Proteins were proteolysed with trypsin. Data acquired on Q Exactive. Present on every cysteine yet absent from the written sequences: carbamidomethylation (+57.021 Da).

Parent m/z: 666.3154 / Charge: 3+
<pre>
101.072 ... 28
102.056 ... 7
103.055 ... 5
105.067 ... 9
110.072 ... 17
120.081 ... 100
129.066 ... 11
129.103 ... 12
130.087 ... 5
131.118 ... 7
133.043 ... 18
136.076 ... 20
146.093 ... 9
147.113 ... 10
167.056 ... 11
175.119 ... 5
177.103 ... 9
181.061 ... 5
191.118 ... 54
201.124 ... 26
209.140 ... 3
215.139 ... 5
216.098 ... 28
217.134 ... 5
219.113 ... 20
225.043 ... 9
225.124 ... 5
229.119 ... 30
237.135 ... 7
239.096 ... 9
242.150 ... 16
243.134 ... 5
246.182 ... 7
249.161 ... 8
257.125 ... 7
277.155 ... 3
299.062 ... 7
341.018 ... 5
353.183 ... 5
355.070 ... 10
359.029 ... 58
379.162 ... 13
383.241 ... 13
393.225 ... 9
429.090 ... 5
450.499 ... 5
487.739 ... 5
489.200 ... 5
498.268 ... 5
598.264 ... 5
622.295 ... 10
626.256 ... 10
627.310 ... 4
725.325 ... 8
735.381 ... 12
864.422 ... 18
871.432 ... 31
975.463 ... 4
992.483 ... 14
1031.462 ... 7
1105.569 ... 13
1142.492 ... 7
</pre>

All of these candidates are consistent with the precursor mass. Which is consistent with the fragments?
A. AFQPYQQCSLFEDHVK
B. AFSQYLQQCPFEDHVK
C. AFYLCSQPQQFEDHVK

Selected: B, AFSQYLQQCPFEDHVK. Matched b and y ions: 6 for A, 8 for B and 6 for C.

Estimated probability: 0.99
Explained peaks:
147.113 → y1
246.182 → y2
383.241 → y3
498.268 → y4
627.310 → y5
871.432 → y7
1031.462 → y8
219.113 → b2
129.103 → y1-H2O
130.087 → y1-NH3
1142.492 → y9-NH3
191.118 → a2
379.162 → int(SQY)
489.200 → int(PFED)
626.256 → int(PFEDH)
725.325 → int(PFEDHV)
101.072 → immonium Q
102.056 → immonium E
110.072 → immonium H
120.081 → immonium F
133.043 → immonium C(cam)
136.076 → immonium Y